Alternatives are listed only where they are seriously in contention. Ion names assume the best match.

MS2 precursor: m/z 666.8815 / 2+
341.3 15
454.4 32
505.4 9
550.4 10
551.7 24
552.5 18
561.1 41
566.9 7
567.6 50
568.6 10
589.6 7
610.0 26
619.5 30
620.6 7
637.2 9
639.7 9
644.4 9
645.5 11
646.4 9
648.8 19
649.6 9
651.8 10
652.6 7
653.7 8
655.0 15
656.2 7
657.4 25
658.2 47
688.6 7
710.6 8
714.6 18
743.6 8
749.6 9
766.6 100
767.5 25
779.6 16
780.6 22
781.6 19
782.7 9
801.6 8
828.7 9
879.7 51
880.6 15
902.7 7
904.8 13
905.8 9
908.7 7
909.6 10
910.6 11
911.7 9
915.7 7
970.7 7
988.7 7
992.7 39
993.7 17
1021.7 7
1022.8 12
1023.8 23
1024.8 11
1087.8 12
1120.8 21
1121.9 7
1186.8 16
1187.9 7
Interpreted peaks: y5 505.4; y6 619.5; y7 766.6; y8 879.7; y9 992.7; y10 1120.8; y10++ 561.1; b3 341.3; b4 454.4; b5 567.6; b6 714.6; b7 828.7; b8 915.7; b10 1087.8; b11 1186.8; p-H2O++ 658.2; b5 13C 568.6; y6 13C 620.6; y7 13C 767.5; y8 13C 880.6; y9 13C 993.7; y10 13C 1121.9; b11 13C 1187.9
Putative IDs: {"VIQLIFNSGDVK": "secure"}
Precursor mass error: +2.7 ppm | Bond coverage: 9 of 11 | Measured neutral mass: 1331.748 Da | Order taken from the database: V1-I2, G9-D10

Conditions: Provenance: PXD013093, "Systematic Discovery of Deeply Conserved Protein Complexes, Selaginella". Species of origin: Selaginella moellendorffii. Sample conditions: run type: fraction series; material: green tissue; extract: native protein extract, size exclusion chromatography; fraction: SEC fraction 26. The digestion used trypsin. Acquisition instrument: Orbitrap Fusion Lumos. Fragment tolerance: 0.5 m/z.